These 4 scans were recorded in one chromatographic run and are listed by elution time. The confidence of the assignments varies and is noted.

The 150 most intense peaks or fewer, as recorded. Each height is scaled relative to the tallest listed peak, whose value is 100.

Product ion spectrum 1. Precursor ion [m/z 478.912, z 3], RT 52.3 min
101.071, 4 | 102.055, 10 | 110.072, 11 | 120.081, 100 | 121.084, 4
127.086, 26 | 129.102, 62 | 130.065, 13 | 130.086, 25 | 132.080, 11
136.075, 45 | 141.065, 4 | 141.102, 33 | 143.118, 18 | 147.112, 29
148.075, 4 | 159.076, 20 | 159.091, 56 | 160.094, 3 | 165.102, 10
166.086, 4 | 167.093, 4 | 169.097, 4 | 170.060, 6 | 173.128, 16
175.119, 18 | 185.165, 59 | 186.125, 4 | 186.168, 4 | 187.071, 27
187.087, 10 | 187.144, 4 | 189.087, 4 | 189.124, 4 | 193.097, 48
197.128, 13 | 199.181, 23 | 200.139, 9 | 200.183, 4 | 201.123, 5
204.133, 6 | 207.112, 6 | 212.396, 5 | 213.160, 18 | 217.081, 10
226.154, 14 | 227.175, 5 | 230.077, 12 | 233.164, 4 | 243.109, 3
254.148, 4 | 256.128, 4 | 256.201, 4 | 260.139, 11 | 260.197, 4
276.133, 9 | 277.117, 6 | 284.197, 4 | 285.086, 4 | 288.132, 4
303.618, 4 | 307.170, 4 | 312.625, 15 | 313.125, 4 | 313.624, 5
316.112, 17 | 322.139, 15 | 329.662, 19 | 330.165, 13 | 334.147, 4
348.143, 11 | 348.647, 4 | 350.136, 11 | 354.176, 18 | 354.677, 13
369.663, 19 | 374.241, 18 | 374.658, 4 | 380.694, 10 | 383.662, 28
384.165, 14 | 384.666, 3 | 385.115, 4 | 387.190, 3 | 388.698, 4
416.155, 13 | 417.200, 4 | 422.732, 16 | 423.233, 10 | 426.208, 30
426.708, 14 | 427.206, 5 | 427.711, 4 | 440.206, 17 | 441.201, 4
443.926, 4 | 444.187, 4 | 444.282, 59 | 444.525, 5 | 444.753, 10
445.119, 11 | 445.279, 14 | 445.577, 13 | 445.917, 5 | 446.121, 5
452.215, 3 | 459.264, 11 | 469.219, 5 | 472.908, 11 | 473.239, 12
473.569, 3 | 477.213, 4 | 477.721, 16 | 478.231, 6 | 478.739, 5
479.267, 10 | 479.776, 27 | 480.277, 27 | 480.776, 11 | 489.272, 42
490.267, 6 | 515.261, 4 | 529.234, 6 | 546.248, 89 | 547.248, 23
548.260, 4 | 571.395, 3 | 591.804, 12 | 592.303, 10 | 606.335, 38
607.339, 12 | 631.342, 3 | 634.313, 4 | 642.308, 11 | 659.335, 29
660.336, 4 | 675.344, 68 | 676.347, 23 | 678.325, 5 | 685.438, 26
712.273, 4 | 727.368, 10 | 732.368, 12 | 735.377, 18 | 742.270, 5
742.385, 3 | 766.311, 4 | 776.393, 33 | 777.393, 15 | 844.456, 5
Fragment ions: b5 546.248 | y5 675.344 | y1-H2O 129.102 | imm(W) 159.091 | y4 489.272 | y6 776.393 | b6 659.335 | y1 147.112 | y1-NH3 130.086 | b5 iso1 547.248 | y5 iso1 676.347 | y5-NH3++ 329.662 | y3 374.241 | y6 iso1 777.393 | internal DLT 330.165 | internal WDN 416.155 | parent-NH3+++ 473.239 | parent-H2O+++ 472.908 | b6-NH3 642.308 | b7++ 380.694 | b5-NH3 529.234 | b4-H2O++ 207.112 | b2-NH3 256.128 | y2 260.197 | internal SDLT 417.200 | b1 186.125 | b6 iso1 660.336 | y6++ 388.698 | internal ASDL 387.190 | a6 631.342 | b7-H2O 742.385 | parent-NH3+++ iso1 473.569 | imm(W) iso1 160.094
Top candidate: [+57.0215]-KSASDLTWDNLK
Posterior probability: 65%
Alternative assignments: K[+57.0215]SASDLTWDNLK, 10%
The doubt is over which residue is modified.

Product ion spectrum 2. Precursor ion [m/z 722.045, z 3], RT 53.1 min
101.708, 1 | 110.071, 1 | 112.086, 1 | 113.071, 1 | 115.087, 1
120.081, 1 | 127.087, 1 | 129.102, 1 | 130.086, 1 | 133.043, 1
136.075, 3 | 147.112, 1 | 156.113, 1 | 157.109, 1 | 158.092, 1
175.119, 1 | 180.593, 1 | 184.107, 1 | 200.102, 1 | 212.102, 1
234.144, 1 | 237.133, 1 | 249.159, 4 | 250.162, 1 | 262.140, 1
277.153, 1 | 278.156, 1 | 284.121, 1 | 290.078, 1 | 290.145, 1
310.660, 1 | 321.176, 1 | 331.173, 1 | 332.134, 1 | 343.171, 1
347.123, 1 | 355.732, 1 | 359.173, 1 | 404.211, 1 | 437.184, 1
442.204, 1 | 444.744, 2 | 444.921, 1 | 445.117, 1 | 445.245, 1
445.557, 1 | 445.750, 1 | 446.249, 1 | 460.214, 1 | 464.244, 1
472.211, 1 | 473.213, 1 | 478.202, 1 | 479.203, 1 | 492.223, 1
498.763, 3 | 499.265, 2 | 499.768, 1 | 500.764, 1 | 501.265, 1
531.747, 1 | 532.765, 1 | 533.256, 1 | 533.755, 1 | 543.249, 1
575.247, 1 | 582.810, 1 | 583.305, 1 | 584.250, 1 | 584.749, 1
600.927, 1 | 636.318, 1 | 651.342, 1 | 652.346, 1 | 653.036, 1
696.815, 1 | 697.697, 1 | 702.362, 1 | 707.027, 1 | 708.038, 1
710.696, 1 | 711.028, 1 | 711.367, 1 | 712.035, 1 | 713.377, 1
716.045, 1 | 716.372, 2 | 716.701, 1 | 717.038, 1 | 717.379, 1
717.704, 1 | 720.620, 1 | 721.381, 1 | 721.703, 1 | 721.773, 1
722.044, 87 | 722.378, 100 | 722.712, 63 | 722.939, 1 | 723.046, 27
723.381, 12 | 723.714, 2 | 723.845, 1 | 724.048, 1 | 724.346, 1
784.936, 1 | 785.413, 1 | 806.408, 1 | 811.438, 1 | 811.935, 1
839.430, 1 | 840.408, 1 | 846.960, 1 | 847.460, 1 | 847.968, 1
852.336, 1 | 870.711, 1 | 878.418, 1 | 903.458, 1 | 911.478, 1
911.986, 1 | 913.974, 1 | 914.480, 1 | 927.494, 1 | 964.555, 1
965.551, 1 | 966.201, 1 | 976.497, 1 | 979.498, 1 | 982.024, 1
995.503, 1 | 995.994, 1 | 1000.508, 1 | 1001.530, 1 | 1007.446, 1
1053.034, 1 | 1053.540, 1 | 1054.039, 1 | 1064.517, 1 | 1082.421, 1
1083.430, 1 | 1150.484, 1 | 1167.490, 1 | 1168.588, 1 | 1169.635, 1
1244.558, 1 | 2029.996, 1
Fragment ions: parent+++ iso1 722.378 | parent+++ 722.044 | parent+++ iso2 722.712 | parent+++ iso3 723.046 | b8++ 498.763 | imm(Y) 136.075 | b8++ iso1 499.265 | parent-NH3+++ 716.372 | y1 175.119 | y12 1168.588 | parent-NH3+++ iso1 716.701 | y10++ 500.764 | parent-NH3+++ iso2 717.038 | b10++ 582.810 | y17++ 846.960 | y17++ iso2 847.968 | b8++ iso2 499.768 | parent-NH3+++ iso3 717.379 | y17++ iso1 847.460 | y10 1000.508 | b8-NH3 979.498 | b3 472.211 | y16++ 811.438 | y19-NH3++ 995.994 | b18++ 913.974 | y16++ iso1 811.935 | y10++ iso1 501.265 | y18++ 911.478 | parent-H2O+++ 716.045 | y8 806.408 | y18++ iso1 911.986 | b7 840.408 | b3 iso1 473.213 | y5-NH3 492.223 | b19++ 995.503 | b18++ iso1 914.480 | b2 343.171 | b14++ 784.936 | y9 903.458 | y1-H2O 157.109 | y1-NH3 158.092 | b4 543.249 | imm(R-NH3) 112.086
Top candidate: RE[+57.0215]EAPSLRPAPPPISGGGYR
Posterior probability: 60%
Alternative assignments: [+57.0215]-REEAPSLRPAPPPISGGGYR, 10%
The doubt is over which residue is modified.

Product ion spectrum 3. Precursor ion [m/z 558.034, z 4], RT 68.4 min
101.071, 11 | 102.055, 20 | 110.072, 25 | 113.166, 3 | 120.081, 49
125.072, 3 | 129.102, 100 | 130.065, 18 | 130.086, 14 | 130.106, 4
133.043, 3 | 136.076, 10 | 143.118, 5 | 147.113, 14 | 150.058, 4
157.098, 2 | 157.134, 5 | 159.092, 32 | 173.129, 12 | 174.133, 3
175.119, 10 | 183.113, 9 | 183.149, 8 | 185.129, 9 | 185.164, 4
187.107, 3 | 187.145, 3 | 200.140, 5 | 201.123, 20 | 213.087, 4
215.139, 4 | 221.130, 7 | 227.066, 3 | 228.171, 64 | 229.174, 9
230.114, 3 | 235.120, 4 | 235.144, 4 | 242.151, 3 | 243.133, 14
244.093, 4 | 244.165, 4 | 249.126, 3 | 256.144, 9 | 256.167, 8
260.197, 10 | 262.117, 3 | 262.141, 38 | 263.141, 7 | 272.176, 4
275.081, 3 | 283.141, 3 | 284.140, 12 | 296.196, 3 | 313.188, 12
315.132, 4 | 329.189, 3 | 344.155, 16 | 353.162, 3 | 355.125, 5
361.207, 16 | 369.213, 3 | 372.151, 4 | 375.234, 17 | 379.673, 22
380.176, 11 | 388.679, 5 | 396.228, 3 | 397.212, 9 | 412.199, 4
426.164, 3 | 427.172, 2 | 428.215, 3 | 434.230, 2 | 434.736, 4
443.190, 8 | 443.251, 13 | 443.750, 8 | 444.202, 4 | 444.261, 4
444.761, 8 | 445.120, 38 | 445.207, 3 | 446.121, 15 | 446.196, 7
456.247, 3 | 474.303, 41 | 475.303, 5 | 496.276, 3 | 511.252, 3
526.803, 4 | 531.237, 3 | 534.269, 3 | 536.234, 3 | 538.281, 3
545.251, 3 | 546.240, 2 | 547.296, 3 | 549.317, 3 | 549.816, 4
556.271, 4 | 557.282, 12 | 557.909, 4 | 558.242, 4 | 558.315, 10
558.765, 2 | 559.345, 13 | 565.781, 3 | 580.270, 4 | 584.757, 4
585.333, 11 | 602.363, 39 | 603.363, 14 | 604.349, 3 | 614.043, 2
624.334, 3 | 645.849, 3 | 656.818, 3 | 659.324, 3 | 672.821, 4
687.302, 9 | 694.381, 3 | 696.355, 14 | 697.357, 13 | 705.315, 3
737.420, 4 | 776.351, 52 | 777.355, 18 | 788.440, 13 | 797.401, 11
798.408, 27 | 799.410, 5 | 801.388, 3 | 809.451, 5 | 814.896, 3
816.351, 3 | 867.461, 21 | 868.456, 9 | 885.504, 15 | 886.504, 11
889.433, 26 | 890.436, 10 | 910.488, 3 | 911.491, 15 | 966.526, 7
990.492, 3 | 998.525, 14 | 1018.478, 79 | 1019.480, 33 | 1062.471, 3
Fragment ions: a1 129.102 | a2 228.171 | y4 474.303 | y5 602.363 | imm(W) 159.092 | imm(H) 110.072 | y3 375.234 | y7 885.504 | y5 iso1 603.363 | y6 788.440 | y7++ 443.251 | b3 313.188 | y5-NH3 585.333 | y7 iso1 886.504 | imm(Q) 101.071 | y1 175.119 | a2 iso1 229.174 | y7++ iso1 443.750 | b2 256.167 | y4 iso1 475.303 | internal PWQ 412.199 | a1 iso1 130.106 | y7-NH3++ 434.736 | b12++ 672.821 | internal GGC[+57.0215] 275.081 | y13+++ 534.269 | imm(C(cam)) 133.043 | b1 157.098
Top candidate: [+57.0215]-VVGGC[+57.0215]VAHPHSWPWQVSLR
Posterior probability: 45%
Alternative assignments: VVGGC[+57.0215]VAHPH[+57.0215]SWPWQVSLR, 10%; VVGGC[+57.0215]VAH[+57.0215]PHSWPWQVSLR, 10%
The doubt is over which residue is modified.

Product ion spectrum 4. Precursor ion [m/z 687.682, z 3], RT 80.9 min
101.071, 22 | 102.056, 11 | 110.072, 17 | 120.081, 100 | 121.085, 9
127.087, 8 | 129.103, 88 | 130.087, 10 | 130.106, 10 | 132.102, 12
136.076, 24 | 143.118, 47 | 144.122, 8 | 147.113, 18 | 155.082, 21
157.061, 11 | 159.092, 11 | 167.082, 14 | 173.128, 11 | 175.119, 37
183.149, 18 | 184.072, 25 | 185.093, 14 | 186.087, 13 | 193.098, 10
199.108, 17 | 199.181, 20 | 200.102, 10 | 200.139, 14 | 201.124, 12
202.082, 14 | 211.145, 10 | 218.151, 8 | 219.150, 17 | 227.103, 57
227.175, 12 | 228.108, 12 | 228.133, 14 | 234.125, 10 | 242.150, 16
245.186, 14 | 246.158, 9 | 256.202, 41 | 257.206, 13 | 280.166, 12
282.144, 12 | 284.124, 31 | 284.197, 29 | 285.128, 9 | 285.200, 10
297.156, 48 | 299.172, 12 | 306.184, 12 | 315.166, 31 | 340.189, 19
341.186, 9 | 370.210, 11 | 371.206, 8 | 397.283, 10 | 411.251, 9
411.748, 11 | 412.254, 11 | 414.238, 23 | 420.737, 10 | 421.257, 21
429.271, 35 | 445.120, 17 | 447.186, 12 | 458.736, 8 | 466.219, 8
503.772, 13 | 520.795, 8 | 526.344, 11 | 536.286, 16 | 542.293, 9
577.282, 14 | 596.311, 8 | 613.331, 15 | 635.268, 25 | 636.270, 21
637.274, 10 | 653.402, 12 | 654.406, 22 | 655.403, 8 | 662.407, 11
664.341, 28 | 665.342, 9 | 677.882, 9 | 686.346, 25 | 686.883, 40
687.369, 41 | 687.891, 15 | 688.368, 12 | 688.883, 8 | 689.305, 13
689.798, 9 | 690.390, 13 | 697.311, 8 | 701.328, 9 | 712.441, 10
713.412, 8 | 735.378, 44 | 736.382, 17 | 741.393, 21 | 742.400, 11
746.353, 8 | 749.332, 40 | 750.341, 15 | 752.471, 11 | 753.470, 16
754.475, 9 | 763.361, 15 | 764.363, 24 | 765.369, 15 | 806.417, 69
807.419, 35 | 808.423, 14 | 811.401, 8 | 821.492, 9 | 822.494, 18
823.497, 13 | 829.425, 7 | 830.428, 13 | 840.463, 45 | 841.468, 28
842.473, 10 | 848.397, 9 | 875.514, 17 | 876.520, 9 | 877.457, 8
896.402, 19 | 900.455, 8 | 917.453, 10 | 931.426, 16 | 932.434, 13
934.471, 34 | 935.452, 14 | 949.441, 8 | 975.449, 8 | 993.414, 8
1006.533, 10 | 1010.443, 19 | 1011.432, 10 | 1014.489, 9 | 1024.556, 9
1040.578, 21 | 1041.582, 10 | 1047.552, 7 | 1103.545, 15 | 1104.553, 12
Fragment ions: imm(F) 120.081 | y7 806.417 | b3-H2O 297.156 | y6 735.378 | y1 175.119 | y7 iso1 807.419 | y8 934.471 | b3 315.166 | y5 664.341 | b2-H2O 184.072 | b4 414.238 | imm(Q) 101.071 | y3 421.257 | y6 iso1 736.382 | y4 536.286 | b6 613.331 | b2 202.082 | y7 iso2 808.423 | internal VQA 299.172 | imm(E) 102.056 | internal LVQA 412.254 | y8-NH3 917.453 | y5 iso1 665.342 | imm(F) iso1 121.085 | b10 1014.489 | b5 542.293 | y8-H2O++ 458.736 | b8-H2O 811.401 | y9 1047.552
Top candidate: [+57.0215]-GSLVQASEANLQAAQDFVR
Posterior probability: 75%

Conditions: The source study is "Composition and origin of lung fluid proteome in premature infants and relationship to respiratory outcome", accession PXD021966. This one is from Homo sapiens. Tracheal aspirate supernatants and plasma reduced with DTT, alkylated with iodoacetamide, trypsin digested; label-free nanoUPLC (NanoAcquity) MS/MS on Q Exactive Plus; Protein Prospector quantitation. Cleavage enzyme: trypsin. Fragmentation | HCD.